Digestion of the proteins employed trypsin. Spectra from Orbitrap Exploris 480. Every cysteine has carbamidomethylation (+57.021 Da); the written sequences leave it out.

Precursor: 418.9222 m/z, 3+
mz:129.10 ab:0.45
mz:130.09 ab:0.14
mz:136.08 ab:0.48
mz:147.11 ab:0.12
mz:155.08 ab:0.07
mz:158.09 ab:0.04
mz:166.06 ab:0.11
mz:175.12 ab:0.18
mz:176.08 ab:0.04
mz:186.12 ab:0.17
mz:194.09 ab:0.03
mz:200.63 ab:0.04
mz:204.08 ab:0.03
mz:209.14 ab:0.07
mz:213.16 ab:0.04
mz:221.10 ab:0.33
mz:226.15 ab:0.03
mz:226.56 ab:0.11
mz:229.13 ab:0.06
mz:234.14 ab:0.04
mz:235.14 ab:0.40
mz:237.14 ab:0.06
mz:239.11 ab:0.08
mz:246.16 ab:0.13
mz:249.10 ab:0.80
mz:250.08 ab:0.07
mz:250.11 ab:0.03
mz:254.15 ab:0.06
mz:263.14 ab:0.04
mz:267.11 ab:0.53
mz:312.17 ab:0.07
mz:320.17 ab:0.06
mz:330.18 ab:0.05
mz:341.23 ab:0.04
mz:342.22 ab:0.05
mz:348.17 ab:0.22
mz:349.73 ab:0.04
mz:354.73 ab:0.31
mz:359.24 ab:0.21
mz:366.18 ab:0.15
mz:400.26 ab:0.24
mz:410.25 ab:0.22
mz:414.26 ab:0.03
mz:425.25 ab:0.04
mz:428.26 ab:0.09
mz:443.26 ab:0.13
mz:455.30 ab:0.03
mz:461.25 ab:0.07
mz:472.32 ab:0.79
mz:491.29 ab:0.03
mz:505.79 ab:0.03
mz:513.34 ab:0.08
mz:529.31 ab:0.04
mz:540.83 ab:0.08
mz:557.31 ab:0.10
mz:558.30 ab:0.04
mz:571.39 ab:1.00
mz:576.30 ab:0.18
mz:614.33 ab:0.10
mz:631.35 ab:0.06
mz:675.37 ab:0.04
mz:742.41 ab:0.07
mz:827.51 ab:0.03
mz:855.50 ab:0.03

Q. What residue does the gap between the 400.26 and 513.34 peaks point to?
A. The gap amounts to 113.08; the matching residue is leucine or isoleucine (L/I) at residue mass 113.08.

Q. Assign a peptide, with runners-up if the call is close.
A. RLASEGKLPGVK (very strong, 99%)

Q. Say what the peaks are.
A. 129.10 y1-H2O, 400.26 y4, 410.25 b4-H2O, 130.09 y1-NH3, 147.11 y1, 614.33 b6, 557.31 b5, 428.26 b4, 513.34 y5, 540.83 y11-H2O^2, 742.41 b7, 349.73 y7^2, 529.31 a5, 341.23 b3, 200.63 y4^2, 414.26 y8^2, 855.50 b8, 827.51 a8
Probably co-isolated: EHVLLAR/2 at m/z 419.25, with 175.12 y1, 246.16 y2, 267.11 b2, 359.24 y3, 366.18 b3, 472.32 y4, 571.39 y5